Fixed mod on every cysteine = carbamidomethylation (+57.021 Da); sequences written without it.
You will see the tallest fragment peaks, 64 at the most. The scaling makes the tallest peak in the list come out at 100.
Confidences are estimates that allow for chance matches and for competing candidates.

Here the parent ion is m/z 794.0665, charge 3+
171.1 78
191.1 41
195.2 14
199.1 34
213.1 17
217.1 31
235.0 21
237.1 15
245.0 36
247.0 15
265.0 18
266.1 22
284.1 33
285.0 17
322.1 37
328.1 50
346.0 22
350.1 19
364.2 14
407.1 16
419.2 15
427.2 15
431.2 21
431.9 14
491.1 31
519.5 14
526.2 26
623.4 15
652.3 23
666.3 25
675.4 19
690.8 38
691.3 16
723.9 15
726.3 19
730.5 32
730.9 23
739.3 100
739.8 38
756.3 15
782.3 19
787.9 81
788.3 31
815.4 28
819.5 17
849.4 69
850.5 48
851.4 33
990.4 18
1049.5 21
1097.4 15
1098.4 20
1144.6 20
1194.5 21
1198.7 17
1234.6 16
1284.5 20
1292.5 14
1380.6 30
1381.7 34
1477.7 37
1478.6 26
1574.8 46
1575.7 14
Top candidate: VVDETYVPPPFSDDKFIFHK (99%)
Modifications: none
Chemical formula: C114H162N24O32
Calculated mass: 2379.1787 Da
Matched intensity: 41%
Bonds covered: 11 of 19
Precursor neutral mass: 2379.178 Da
Peptide ends: one end was not made by the enzyme
What each peak is: a2 (171.1); b2 (199.1); y2-H2O (266.1); y2 (284.1); y3 (431.2); b5-H2O or y4-H2O (526.2); b12 2+ (666.3); y11 2+ (690.8); y5 (691.3); b13 2+ (723.9); y12-NH3 2+ or y12-H2O 2+ (730.9); y12 2+ (739.3); y13 2+ (787.9); y6 (819.5); y8 (1049.5); b10 (1097.4); y11 (1380.6); y12 (1477.7); y12 M+1 (1478.6); y13 (1574.8); y13 M+1 (1575.7)

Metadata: The sample was digested using trypsin. Frag. method: HCD. Fragment m/z values are accurate only to about 0.5.